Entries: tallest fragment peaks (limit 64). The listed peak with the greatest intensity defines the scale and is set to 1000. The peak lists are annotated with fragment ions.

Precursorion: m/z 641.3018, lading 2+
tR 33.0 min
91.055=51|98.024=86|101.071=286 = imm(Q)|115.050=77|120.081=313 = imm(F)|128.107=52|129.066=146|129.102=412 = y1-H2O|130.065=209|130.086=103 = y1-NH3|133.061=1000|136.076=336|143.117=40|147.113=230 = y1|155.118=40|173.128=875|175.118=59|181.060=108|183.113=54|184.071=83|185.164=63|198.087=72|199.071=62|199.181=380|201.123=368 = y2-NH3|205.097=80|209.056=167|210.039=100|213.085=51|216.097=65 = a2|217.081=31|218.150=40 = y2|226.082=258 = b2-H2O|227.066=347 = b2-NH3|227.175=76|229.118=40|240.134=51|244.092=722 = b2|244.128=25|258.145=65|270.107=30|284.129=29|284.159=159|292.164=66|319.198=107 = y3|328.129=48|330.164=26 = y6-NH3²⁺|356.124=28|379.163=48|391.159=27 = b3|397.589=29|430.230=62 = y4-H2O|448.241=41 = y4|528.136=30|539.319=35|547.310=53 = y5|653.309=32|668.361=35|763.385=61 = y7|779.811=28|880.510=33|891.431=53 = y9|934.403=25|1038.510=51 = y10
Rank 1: DQFGASEVETAK
Estimated confidence: 99%
PTMs: none | Elemental formula: C54H84N14O22 | Theoretical neutral mass: 1280.5885 Da | Matched intensity: 41% | Bonds covered: 8 of 11 | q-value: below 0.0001

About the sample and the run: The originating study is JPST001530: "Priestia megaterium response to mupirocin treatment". Sample from Priestia megaterium NBRC 15308 = ATCC 14581. Digestion protease: trypsin. Which instrument? Q Exactive.